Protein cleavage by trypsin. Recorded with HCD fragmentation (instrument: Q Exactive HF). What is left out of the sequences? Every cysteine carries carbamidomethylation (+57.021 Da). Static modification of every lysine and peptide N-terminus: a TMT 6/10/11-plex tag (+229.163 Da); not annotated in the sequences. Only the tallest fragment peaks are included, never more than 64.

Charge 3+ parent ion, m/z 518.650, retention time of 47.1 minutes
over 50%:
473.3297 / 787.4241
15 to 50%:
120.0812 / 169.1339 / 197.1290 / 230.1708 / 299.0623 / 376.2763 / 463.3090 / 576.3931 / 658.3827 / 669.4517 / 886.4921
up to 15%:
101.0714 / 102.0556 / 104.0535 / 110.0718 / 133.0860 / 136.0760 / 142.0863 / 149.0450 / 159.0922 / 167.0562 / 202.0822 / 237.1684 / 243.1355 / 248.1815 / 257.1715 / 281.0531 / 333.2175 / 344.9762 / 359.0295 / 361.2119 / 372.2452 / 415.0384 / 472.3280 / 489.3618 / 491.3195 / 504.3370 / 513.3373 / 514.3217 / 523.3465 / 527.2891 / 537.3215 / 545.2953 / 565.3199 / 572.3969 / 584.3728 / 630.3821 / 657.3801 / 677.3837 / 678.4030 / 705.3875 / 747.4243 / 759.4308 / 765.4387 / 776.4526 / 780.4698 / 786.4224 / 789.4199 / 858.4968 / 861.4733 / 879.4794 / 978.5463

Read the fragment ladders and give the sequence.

The uncharged mass of the precursor at m/z 518.650 (3+) is 1552.928 Da.

y series, C-terminal end first, starting from the mass of water plus a proton (19.018):
y1 376.2763: +357.2585 = K(+229.16)
y2 463.3090: +87.0327 = S
y3 576.3931: +113.0841 = L/I
What is left from the last y ion to MH+: 977.54 = residues not identified by this step

b ladder as read from the N-terminus, with a proton (1.007) as the base:
b? 565.3199: +564.3126 = residues not identified by this step
b? 678.4030: +113.0831 = L/I
b? 765.4387: +87.0357 = S
b? 879.4794: +114.0407 = N
b? 978.5463: +99.0669 = V
What is left from the last b ion to MH+ less water: 557.38 = residues not identified by this step

Result: [564.3126]LSNVLSK, incomplete where a mass is shown. L = Leu or Ile.

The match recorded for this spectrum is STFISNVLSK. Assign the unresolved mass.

564.3126 Da is (+229.16)-STF, whose residues add up to 564.311.
Peptide mass: 1552.923 Da (calculated).

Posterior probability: 99%
Fragment assignments: 120.0812: imm. F; 230.1708: tag ion; 376.2763: y1; 463.3090: y2; 537.3215: a3; 565.3199: b3; 576.3931: y3; 678.4030: b4; 747.4243: b5-H2O; 765.4387: b5; 861.4733: b6-H2O; 879.4794: b6; 978.5463: b7